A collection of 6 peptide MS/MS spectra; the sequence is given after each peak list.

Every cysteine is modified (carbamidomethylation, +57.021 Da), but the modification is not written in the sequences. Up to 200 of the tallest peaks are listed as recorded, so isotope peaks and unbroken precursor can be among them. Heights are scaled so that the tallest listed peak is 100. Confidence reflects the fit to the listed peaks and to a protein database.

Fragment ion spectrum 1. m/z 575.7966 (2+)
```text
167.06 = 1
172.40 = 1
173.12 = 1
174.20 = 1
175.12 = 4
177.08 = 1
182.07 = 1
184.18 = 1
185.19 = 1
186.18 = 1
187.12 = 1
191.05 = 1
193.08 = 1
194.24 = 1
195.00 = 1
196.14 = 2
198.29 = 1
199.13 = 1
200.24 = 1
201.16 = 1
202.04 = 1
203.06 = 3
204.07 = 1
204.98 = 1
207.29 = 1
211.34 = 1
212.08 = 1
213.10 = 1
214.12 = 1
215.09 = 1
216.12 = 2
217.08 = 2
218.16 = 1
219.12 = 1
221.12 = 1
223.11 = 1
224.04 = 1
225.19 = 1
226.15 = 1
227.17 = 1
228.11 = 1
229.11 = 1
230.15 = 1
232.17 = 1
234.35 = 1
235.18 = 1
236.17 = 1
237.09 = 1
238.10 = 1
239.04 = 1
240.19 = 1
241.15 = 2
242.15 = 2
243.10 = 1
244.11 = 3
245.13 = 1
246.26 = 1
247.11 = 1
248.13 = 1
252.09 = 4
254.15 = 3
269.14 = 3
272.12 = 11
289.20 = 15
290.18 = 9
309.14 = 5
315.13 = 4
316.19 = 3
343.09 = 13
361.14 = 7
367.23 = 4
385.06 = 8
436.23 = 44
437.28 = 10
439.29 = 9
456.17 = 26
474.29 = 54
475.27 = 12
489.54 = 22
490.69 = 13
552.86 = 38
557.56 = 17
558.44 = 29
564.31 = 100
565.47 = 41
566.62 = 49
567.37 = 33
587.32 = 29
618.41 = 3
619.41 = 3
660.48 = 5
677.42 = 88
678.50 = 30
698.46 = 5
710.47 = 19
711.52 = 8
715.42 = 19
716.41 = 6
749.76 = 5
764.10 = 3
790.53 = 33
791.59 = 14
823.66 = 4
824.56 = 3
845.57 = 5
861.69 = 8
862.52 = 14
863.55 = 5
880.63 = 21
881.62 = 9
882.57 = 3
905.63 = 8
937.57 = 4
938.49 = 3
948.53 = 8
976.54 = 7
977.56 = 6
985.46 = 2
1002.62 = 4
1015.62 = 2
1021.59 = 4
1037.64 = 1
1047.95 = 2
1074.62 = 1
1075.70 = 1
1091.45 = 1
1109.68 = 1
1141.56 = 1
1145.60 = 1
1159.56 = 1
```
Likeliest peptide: SDSALIQFNR (confidence 99%)
Fragment matches: 203.06 -> b(2); 272.12 -> b(3)-18; 289.20 -> y(2); 290.18 -> b(3); 343.09 -> b(4)-18; 361.14 -> b(4); 436.23 -> y(3); 437.28 -> y(3) M+1; 456.17 -> b(5)-18; 474.29 -> b(5); 475.27 -> b(5) M+1; 564.31 -> y(4); 565.47 -> y(4) M+1; 566.62 -> precursor-18^2; 587.32 -> b(6); 660.48 -> y(5)-17; 677.42 -> y(5); 678.50 -> y(5) M+1; 698.46 -> b(7)-17; 715.42 -> b(7); 716.41 -> b(7) M+1; 790.53 -> y(6); 791.59 -> y(6) M+1; 845.57 -> b(8)-17; 862.52 -> b(8); 863.55 -> b(8) M+1; 948.53 -> y(8); 976.54 -> b(9)

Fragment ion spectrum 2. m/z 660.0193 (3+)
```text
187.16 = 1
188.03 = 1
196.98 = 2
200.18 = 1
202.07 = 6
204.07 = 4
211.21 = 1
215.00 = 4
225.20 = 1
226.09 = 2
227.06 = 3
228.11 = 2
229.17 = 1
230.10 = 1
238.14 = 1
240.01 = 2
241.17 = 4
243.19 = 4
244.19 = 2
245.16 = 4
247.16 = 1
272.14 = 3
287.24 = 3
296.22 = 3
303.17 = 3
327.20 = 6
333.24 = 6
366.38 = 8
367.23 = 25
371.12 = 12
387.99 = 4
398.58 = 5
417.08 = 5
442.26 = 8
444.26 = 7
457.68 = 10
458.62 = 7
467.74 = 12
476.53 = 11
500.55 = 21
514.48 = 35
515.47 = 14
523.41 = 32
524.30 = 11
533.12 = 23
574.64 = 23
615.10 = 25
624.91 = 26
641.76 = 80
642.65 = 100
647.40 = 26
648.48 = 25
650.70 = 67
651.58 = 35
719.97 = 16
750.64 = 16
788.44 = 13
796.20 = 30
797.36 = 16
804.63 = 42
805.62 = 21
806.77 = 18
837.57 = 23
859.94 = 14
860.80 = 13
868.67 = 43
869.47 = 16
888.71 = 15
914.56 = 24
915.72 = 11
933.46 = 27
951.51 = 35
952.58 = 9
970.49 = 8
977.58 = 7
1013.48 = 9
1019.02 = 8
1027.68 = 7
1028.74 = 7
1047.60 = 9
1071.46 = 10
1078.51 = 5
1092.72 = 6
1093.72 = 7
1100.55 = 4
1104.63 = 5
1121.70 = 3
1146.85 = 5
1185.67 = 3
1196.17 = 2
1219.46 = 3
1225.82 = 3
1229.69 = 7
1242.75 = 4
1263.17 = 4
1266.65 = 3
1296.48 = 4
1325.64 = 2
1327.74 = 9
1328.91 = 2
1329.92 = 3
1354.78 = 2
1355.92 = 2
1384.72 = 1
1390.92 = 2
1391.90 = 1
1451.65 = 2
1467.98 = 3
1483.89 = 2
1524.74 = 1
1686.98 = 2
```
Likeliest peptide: LEKPPYWLNSQVGVYGK (confidence 95%)
Fragment matches: 204.07 -> y(2); 243.19 -> b(2); 367.23 -> y(3); 457.68 -> b(7)^2; 476.53 -> y(9)^2; 514.48 -> b(8)^2; 523.41 -> y(5); 524.30 -> y(5) M+1; 533.12 -> y(10)^2; 615.10 -> b(10)^2; 750.64 -> y(7); 804.63 -> y(14)^2; 837.57 -> y(8); 868.67 -> y(15)^2; 914.56 -> b(7); 915.72 -> b(7) M+1; 933.46 -> y(16)^2 or y(9)-18; 951.51 -> y(9); 952.58 -> y(9) M+1; 1027.68 -> b(8); 1047.60 -> y(10)-17

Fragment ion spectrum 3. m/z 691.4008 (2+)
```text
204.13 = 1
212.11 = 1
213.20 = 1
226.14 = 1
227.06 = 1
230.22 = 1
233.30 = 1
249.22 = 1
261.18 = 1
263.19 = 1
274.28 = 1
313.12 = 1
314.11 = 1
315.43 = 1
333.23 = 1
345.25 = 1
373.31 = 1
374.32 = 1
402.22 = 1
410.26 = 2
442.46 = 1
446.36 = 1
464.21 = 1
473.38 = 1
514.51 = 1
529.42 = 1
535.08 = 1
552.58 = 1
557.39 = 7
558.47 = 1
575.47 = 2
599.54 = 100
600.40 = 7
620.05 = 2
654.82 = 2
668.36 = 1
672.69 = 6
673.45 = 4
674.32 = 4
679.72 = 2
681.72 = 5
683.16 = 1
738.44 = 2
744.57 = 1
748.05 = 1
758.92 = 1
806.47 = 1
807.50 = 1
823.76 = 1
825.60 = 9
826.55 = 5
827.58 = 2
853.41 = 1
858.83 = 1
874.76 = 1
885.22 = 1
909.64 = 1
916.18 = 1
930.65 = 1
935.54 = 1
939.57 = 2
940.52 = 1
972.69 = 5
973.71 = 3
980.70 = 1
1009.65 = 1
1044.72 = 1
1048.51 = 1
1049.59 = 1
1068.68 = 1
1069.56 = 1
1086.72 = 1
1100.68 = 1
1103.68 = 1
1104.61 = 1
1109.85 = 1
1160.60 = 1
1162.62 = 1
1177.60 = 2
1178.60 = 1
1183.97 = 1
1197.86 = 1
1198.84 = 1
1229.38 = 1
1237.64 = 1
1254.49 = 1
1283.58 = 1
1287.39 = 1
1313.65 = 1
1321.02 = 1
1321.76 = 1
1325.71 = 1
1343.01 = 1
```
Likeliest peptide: ALPGAFPGVVAGAVR (confidence 90%)
Fragment matches: 557.39 -> b(6); 558.47 -> b(6) M+1; 599.54 -> y(13)^2; 825.60 -> y(9); 826.55 -> y(9) M+1; 972.69 -> y(10); 973.71 -> y(10) M+1

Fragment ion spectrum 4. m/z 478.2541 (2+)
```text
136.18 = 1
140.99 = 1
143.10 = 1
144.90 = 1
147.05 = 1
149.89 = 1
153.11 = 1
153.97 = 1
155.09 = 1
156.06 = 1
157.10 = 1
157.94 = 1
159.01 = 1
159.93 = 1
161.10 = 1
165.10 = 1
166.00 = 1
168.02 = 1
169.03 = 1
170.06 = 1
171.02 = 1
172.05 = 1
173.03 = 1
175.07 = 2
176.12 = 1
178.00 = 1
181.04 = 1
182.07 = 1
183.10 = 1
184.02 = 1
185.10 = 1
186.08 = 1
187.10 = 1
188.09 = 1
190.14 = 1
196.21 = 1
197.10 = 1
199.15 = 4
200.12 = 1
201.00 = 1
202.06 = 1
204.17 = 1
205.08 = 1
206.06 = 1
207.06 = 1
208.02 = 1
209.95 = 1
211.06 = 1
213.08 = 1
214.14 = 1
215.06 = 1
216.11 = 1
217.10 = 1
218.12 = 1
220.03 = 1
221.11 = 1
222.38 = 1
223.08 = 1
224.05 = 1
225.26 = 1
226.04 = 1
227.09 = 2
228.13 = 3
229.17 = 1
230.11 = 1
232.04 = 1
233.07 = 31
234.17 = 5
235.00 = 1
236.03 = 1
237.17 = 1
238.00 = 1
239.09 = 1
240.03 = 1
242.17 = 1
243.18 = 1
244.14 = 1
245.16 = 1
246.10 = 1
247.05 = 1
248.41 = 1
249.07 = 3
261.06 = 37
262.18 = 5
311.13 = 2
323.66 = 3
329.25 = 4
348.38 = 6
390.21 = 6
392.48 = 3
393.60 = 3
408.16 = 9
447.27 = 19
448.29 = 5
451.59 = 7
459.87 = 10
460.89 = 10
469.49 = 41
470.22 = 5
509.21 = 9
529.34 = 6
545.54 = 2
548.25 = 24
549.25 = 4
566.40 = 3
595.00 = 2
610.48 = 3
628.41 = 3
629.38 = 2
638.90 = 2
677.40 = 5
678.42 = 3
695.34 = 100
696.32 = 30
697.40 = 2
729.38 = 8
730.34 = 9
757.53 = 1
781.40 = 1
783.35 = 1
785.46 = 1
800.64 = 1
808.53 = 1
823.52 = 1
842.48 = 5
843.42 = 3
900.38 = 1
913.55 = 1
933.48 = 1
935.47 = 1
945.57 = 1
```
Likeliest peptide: IFFTGSQR (confidence 99%)
Fragment matches: 175.07 -> y(1); 233.07 -> a(2); 261.06 -> b(2); 348.38 -> y(6)^2; 408.16 -> b(3); 447.27 -> y(4); 448.29 -> y(4) M+1; 469.49 -> precursor-18^2; 509.21 -> b(4); 548.25 -> y(5); 549.25 -> y(5) M+1; 566.40 -> b(5); 677.40 -> y(6)-18; 695.34 -> y(6); 696.32 -> y(6) M+1; 842.48 -> y(7); 843.42 -> y(7) M+1

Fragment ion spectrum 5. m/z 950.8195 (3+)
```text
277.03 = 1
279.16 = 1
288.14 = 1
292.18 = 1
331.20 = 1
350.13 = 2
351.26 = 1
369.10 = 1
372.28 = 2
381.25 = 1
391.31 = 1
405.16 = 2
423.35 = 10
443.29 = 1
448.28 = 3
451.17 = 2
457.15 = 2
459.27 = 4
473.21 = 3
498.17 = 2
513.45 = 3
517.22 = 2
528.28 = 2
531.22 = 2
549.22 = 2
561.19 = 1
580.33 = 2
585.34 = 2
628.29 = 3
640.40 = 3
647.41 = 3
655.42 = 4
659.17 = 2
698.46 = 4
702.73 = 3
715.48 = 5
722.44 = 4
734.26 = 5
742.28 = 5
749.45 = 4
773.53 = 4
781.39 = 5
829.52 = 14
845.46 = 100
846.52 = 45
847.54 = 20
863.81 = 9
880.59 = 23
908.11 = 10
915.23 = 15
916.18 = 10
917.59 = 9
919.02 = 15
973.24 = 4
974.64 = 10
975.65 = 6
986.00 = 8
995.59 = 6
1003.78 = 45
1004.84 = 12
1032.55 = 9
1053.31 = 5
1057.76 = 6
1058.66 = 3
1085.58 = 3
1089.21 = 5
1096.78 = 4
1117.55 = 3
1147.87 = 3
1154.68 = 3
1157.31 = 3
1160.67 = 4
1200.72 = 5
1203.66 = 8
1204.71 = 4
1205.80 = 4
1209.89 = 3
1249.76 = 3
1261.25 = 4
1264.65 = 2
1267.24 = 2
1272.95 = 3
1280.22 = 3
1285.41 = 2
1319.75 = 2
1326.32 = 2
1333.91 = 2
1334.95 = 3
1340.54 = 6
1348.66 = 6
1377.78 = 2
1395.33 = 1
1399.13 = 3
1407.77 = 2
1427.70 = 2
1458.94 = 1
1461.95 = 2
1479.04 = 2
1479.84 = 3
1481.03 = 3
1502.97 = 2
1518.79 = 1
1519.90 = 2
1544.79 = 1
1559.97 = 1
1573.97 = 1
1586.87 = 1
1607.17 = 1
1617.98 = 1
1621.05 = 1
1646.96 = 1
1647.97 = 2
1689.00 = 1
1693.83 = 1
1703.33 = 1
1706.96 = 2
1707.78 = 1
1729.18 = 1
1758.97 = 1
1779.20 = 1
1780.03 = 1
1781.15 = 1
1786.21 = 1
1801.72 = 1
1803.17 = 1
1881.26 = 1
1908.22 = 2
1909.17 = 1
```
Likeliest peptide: YIAVGNEVKPSDSSAQFLVPAM[Oxidation]QNIR (confidence 90%)
Fragment matches: 423.35 -> y(7)^2; 513.45 -> y(4)-17; 715.48 -> b(14)-18^2; 845.46 -> y(7); 974.64 -> b(9); 975.65 -> b(9) M+1; 1003.78 -> b(19)^2; 1057.76 -> y(9); 1058.66 -> y(9) M+1

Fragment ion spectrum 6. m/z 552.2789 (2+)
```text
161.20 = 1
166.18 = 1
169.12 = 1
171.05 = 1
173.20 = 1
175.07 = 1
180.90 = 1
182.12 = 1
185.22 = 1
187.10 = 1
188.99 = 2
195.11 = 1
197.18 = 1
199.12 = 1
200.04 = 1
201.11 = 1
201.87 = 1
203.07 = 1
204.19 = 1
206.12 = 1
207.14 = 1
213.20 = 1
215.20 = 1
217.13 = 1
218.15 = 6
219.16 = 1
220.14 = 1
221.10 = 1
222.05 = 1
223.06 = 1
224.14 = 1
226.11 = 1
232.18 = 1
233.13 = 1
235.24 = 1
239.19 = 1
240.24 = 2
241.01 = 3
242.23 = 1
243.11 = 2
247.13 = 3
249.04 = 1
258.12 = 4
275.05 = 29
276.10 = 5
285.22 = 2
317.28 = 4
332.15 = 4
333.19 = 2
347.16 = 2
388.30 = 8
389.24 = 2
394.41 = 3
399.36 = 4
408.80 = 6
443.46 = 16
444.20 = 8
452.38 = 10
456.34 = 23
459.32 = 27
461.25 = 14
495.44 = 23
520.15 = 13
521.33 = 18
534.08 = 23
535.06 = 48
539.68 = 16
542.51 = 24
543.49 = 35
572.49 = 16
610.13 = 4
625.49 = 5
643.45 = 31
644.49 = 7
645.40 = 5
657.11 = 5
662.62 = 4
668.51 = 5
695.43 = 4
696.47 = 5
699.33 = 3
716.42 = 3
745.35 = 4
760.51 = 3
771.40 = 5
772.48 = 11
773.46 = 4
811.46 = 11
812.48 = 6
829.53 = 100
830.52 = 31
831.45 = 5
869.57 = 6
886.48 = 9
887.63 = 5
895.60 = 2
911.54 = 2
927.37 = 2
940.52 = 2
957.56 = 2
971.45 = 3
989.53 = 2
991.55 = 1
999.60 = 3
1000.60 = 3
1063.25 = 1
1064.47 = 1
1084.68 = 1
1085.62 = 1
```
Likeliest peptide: NCGEAIAAVAK (confidence 99%)
Fragment matches: 218.15 -> y(2); 247.13 -> a(2); 258.12 -> b(2)-17; 275.05 -> b(2); 317.28 -> y(3); 332.15 -> b(3); 388.30 -> y(4); 389.24 -> y(4) M+1; 444.20 -> b(4)-17; 459.32 -> y(5); 461.25 -> b(4); 495.44 -> y(10)^2; 543.49 -> precursor-18^2; 572.49 -> y(6); 625.49 -> y(7)-18; 643.45 -> y(7); 644.49 -> y(7) M+1; 699.33 -> b(7)-17; 716.42 -> b(7); 772.48 -> y(8); 773.46 -> y(8) M+1; 811.46 -> y(9)-18; 829.53 -> y(9); 830.52 -> y(9) M+1; 886.48 -> b(9); 887.63 -> b(9) M+1; 957.56 -> b(10); 971.45 -> y(10)-18

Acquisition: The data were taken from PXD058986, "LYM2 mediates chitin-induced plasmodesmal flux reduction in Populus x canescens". In terms of species, the sample is from Populus tremula x Populus alba. The study asks whether poplar LYM2 paralogs and PcLYM2-2 splice variants are made as proteins and bind chitin. Leaf protein extracts of soil-grown grey poplar were enriched on chitin magnetic beads, and the pull-downs were separated by SDS-PAGE, digested in-gel and analysed by LC-MS/MS; there is no control group. For digestion, trypsin was used. Measured on LTQ Orbitrap Velos. Fragments were measured at unit resolution, so match them within 0.5 m/z.